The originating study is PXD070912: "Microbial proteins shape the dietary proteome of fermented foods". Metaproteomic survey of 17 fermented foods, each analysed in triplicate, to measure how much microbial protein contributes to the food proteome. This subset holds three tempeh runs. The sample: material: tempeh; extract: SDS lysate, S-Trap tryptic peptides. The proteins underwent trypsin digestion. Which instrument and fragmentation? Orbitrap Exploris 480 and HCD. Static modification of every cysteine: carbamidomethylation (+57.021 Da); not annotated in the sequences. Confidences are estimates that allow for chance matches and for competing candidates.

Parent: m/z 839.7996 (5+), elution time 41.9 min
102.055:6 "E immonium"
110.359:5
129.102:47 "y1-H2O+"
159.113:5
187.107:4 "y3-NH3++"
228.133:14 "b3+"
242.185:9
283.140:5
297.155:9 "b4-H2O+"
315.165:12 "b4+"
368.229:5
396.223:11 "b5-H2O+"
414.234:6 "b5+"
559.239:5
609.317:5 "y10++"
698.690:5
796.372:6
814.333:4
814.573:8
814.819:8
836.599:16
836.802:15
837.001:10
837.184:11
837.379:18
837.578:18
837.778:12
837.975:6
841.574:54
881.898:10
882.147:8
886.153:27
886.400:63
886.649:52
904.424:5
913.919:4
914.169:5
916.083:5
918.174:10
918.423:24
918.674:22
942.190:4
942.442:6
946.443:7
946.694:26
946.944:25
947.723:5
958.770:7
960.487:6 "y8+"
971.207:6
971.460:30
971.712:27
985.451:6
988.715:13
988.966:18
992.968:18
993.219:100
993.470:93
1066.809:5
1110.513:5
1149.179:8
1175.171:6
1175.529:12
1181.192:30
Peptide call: GGLSVIKPPTDEQQQRPQEEEEEEEDEKPQCKGKDK
Match probability: 60%
Not ruled out: -
Measured neutral mass: 4193.962 Da